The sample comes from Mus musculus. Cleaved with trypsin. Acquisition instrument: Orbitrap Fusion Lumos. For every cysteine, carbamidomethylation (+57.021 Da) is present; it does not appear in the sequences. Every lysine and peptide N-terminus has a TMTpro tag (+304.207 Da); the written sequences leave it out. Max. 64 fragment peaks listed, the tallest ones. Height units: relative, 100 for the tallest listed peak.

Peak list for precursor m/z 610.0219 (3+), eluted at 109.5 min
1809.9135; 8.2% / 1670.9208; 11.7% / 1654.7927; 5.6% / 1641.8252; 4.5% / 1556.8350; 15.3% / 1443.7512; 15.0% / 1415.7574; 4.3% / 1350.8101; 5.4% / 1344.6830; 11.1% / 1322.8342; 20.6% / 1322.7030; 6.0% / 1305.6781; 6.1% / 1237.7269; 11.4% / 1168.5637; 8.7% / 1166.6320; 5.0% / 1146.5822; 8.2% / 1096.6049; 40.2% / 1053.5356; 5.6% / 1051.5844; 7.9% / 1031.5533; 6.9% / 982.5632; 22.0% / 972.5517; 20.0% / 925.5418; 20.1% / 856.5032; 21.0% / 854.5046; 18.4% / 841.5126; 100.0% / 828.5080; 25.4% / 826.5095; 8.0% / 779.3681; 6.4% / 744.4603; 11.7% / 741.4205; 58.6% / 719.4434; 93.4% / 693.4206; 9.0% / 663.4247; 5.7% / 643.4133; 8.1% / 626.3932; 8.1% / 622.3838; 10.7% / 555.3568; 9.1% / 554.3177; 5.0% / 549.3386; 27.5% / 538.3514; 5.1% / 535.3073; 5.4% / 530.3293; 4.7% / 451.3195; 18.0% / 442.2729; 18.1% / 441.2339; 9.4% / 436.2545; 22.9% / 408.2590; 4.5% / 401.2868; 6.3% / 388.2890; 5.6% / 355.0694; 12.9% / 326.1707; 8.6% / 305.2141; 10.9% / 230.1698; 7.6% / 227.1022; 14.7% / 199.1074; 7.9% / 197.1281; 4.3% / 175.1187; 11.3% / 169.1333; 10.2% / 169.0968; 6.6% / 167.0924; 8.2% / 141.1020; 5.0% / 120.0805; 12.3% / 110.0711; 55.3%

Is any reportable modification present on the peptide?
The answer is no.

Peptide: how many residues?
13 residues long.

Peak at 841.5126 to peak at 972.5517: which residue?
Taking the difference yields 131.0391, in agreement with methionine (M), residue mass 131.0405.

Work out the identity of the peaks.
175.1187 = y1 +R, 401.2868 = y3 +LL, 530.3293 = y4 +E, 643.4133 = y5 +I, 744.4603 = y6 +T, 841.5126 = y7 +P, 972.5517 = y8 +M, 1166.6320 = y10 +GH, 436.2545 = b1 +M, 549.3386 = b2 +L, 719.4434 = b4 +LG, 856.5032 = b5 +H, 408.2590 = a1, 828.5080 = a5, 199.1074 = int PT, 441.2339 = int PTIE, 554.3177 = int PTIEL, 110.0711 = imm H, 305.2141 = tag ion

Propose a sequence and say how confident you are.
MLLGHMPTIELLR (prob. 0.99)

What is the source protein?
PCI domain-containing protein 2 (Pcid2, Q8BFV2), residues 260 to 272.

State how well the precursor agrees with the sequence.
Theory gives m/z 610.0218; the error is then +0.2 ppm.

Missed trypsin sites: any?
None present.